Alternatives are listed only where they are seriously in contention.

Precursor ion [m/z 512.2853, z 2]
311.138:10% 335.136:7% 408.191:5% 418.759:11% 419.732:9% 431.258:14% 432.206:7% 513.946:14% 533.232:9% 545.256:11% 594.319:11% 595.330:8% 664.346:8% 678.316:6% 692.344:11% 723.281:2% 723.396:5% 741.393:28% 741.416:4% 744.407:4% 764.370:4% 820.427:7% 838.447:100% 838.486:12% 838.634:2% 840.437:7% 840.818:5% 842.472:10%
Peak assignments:
311.138 internal-FY
335.136 internal-YNG
408.191 internal-PFY
419.732 y7++
431.258 y4
594.319 y5
692.344 internal-PFYNGL
741.393 y6
764.370 b7
838.447 y7
Hits: {"GKPFYNGLK": "99%"}
Theoretical neutral mass: 1022.5549 Da
Backbone bonds with an ion: 5 of 8
Observed mass: 1022.556 Da
Order not fixed by the main ion series: G1-K2, N6-G7, L8-K9

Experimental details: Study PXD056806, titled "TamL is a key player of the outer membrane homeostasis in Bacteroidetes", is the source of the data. Sample origin: Flavobacterium johnsoniae. Conditions of this sample: medium: CYE medium. Digestion enzyme: trypsin. Acquisition instrument: timsTOF Pro.